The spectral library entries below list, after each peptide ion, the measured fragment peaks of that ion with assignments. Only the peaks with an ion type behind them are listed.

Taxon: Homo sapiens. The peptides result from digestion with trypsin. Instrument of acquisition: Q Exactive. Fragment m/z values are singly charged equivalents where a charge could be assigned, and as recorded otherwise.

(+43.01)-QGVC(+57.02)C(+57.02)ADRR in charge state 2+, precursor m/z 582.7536
1. productMz:1164.4960 rel:100 ion:precursor
2. productMz:331.2193 rel:33 ion:y2
3. productMz:820.3169 rel:32 ion:y6-NH3
4. productMz:175.1187 rel:29 ion:y1
5. productMz:660.2881 rel:14 ion:y5-NH3
6. productMz:229.0927 rel:13 ion:b2
7. productMz:172.0714 rel:11 ion:b1
8. productMz:976.4072 rel:11 ion:y8-NH3
9. productMz:507.1307 rel:11 ion:int. C(+57.02)C(+57.02)AD
10. productMz:133.0427 rel:10 ion:imm C(cam)
11. productMz:993.4401 rel:9 ion:y8
12. productMz:311.1341 rel:8 ion:b3-NH3
13. productMz:837.3432 rel:7 ion:y6
14. productMz:144.0765 rel:7 ion:a1
15. productMz:313.2088 rel:7 ion:y2-H2O
16. productMz:314.1917 rel:7 ion:y2-NH3
17. productMz:112.0871 rel:6 ion:imm R-NH3
18. productMz:328.1595 rel:5 ion:b3
19. productMz:500.2574 rel:5 ion:y4-NH3
20. productMz:101.0713 rel:4 ion:imm Q
21. productMz:212.0663 rel:4 ion:b2-NH3
22. productMz:429.2200 rel:3 ion:y3-NH3
23. productMz:300.1653 rel:3 ion:a3
Assignment confidence: probable, 90%

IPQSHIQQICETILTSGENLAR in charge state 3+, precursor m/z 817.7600
1. productMz:847.4269 rel:100 ion:y8
2. productMz:960.5100 rel:77 ion:y9
3. productMz:746.3792 rel:57 ion:y7
4. productMz:932.4954 rel:54 ion:b8
5. productMz:1360.6694 rel:51 ion:b12-H2O
6. productMz:659.3467 rel:42 ion:y6
7. productMz:1045.5785 rel:25 ion:b9
8. productMz:175.1191 rel:18 ion:y1
9. productMz:676.3723 rel:17 ion:b6
10. productMz:1073.5905 rel:16 ion:y10
11. productMz:1148.5842 rel:13 ion:b10
12. productMz:563.2931 rel:11 ion:b5
13. productMz:804.4351 rel:10 ion:b7
14. productMz:1378.6721 rel:10 ion:b12
15. productMz:942.4955 rel:10 ion:y9-H2O
16. productMz:691.3510 rel:10 ion:int. PQSHIQ
17. productMz:1277.6267 rel:9 ion:b11
18. productMz:473.2853 rel:9 ion:y4
19. productMz:101.0713 rel:8 ion:imm Q
20. productMz:1174.6292 rel:7 ion:y11
21. productMz:187.1437 rel:7 ion:int. TI-CO
22. productMz:215.1388 rel:7 ion:int. TI
23. productMz:904.4986 rel:6 ion:a8
24. productMz:246.1551 rel:6 ion:y2
25. productMz:829.4133 rel:6 ion:y8-H2O
26. productMz:1017.5808 rel:5 ion:a9
27. productMz:102.0554 rel:5 ion:imm E
28. productMz:226.1181 rel:5 ion:int. PQ
29. productMz:183.1489 rel:5 ion:a2
30. productMz:1406.6752 rel:5 ion:y13
Assignment confidence: secure, 99%